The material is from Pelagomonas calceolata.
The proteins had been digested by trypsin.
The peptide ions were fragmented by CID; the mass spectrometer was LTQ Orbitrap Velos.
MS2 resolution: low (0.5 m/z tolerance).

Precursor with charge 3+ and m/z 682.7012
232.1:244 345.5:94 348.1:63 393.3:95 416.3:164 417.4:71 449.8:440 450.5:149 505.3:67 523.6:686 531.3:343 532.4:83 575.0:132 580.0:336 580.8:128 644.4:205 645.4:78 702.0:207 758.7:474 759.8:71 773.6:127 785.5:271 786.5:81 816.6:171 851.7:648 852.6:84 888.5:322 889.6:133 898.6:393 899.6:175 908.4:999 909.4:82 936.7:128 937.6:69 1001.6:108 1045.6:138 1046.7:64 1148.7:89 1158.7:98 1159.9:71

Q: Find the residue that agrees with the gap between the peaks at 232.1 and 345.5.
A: Delta = 113.4; match: leucine or isoleucine (L/I) (residue mass 113.1).

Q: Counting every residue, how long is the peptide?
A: Peptide length = 16 residues.

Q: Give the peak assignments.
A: y2 +GR at 232.1, y3 +I at 345.5, y4 +A at 416.3, y5 +D at 531.3, y6 +I at 644.4, y7 +E at 773.6, y8 +D at 888.5, y9 +I at 1001.6, y10 +F at 1148.7, y10²⁺ at 575.0, b5 at 785.5, b5²⁺ at 393.3, b6 +I at 898.6, b6²⁺ at 449.8, b7 +F at 1045.6, b7²⁺ at 523.6, b8 +I at 1158.7, b8²⁺ at 580.0, b10²⁺ +DE at 702.0, b11²⁺ +I at 758.7, b13²⁺ +DA at 851.7, b14²⁺ +I at 908.4, b15²⁺ +G at 936.7, y5 M+1 at 532.4, y6 M+1 at 645.4, b5 M+1 at 786.5, y8 M+1 at 889.6, b6 M+1 at 899.6, b7 M+1 at 1046.7

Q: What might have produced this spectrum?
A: (tmt)-NAPC(cam)IIFIDEIDAIGR [confident]

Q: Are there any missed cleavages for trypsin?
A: Missed sites: 0.